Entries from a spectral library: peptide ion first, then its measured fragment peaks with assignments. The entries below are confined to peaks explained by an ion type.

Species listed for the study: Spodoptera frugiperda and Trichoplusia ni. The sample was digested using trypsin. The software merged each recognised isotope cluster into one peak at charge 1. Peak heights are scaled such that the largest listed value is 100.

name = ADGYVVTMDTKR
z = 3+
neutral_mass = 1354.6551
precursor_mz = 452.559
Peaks
136.0760|29.81 (Y immonium)
159.0769|12.89 (a2)
171.1496|11.61 (internal-VV-CO)
173.1283|2.15 (internal-VT-CO)
175.1191|10.31 (y1)
187.0713|12.08 (b2)
193.0973|15.84 (internal-GY-CO)
199.1441|4.13 (internal-VV)
201.1223|1.98 (internal-VT)
202.6339|1.81 (y3 2+)
221.0928|10.96 (internal-GY)
235.1445|5.87 (internal-YV-CO)
244.0931|4.15 (b3)
263.1402|3.92 (internal-YV)
303.2178|1.33 (y2)
320.1609|6.62 (internal-GYV)
336.1190|11.55 (internal-DGY)
404.2609|13.11 (y3)
519.2914|12.95 (y4)
650.3291|21.47 (y5)
734.3526|2.10 (y6-NH3)
751.3767|100.00 (y6)
833.4213|1.77 (y7-NH3)
850.4451|66.65 (y7)
949.5112|6.99 (y8)
//
Confidence: 99%

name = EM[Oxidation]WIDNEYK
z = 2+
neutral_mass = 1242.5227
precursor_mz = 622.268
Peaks
129.1024|6.29 (y1-H2O)
136.0760|7.03 (Y immonium)
147.1128|7.45 (y1)
159.0921|56.20 (W immonium)
213.0871|8.39 (b2-CH4SO)
259.0746|32.42 (b2-H2O)
277.0851|23.02 (b2)
310.1758|30.71 (y2)
359.1211|16.36 (internal-DNE)
421.2111|5.23 (y3-H2O)
445.1561|28.44 (b3-H2O)
553.2599|28.22 (y4)
668.2894|94.04 (y5)
781.3738|73.97 (y6)
967.4537|100.00 (y7)
//
Confidence: 99%

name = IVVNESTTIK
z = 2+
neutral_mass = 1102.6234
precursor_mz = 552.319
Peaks
129.1024|8.45 (y1-H2O)
130.0864|5.36 (y1-NH3)
147.1128|11.25 (y1)
171.1492|6.48 (internal-VV-CO)
185.1649|100.00 (a2)
186.1240|1.52 (internal-VN-CO)
199.1439|2.57 (internal-VV)
213.1597|49.22 (b2)
214.1187|6.38 (internal-VN)
216.0976|1.55 (internal-NE-CO)
226.0829|1.82 (internal-NE-H2O)
244.0928|9.91 (internal-NE)
260.1968|5.78 (y2)
313.1137|2.17 (internal-NES-H2O)
331.1250|2.63 (internal-NES)
343.1611|4.52 (internal-VNE)
361.2444|10.88 (y3)
430.1942|1.78 (internal-VNES)
462.2923|7.33 (y4)
549.3242|13.98 (y5)
660.3545|1.98 (y6-H2O)
678.3660|12.19 (y6)
775.3854|5.17 (y7-NH3)
792.4092|29.79 (y7)
873.4635|4.15 (y8-H2O)
891.4774|46.41 (y8)
990.5449|8.08 (y9)
//
Confidence: 99%

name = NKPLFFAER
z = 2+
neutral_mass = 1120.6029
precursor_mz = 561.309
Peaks
175.1193|2.62 (y1)
183.1495|2.28 (internal-PL-CO)
211.1446|1.99 (internal-PL)
225.1351|2.26 (b2-H2O)
226.1189|9.89 (b2-NH3)
243.1456|3.22 (b2)
358.2138|1.16 (internal-PLF)
522.2707|3.52 (y4)
669.3365|9.48 (y5)
782.4210|6.72 (y6)
862.4490|2.78 (y7-NH3)
879.4732|100.00 (y7)
1007.5698|2.04 (y8)
1121.6122|1.90 (p)
//
Confidence: 99%